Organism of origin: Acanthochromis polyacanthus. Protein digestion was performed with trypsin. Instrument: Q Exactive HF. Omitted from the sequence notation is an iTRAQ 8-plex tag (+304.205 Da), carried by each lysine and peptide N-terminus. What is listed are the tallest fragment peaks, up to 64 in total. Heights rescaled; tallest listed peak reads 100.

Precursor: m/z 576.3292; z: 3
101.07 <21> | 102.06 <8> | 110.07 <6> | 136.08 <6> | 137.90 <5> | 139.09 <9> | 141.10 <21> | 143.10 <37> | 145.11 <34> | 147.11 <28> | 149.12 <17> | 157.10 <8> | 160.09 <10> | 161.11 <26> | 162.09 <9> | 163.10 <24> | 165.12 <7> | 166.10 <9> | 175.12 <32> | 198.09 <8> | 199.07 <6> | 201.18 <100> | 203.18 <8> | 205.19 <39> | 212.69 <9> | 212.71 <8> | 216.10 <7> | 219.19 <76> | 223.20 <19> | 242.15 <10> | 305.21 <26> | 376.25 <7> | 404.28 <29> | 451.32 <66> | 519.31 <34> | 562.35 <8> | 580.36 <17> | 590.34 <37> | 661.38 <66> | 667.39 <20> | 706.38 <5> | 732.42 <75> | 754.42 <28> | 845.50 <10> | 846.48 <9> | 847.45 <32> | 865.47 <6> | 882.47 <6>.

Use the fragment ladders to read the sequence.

With m/z 576.3292 and charge 3+, the precursor has a neutral mass of 1725.966 Da.

For the y series, read from the C-terminus and start from water plus a proton (19.018):
y1 451.32: +432.30 = K(+304.21)
y2 580.36: +129.04 = E
y3 667.39: +87.03 = S
y4 754.42: +87.03 = S
y5 882.47: +128.05 = Q
Step from the last y ion to MH+: 844.50 = a gap, left open

The b ladder begins at 1.007 (a proton) and is read from the N-terminus:
b1 404.28: +403.27 = V with the terminal +304.21
b2 519.31: +115.03 = D
b3 590.34: +71.03 = A
b4 661.38: +71.04 = A
b5 732.42: +71.04 = A
b6 845.50: +113.08 = L/I

matched_peptide = VDAAALQSSEK; calculated_mass = 1725.972 Da. Telling L from I takes more than these masses.

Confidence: confident
Marked peaks: 101.07 -> imm(Q), 102.06 -> imm(E), 305.21 -> cleaved tag, 404.28 -> b1, 451.32 -> y1, 519.31 -> b2, 562.35 -> a3, 580.36 -> y2, 590.34 -> b3, 661.38 -> b4, 667.39 -> y3, 732.42 -> b5, 754.42 -> y4, 845.50 -> b6, 865.47 -> y5-NH3, 882.47 -> y5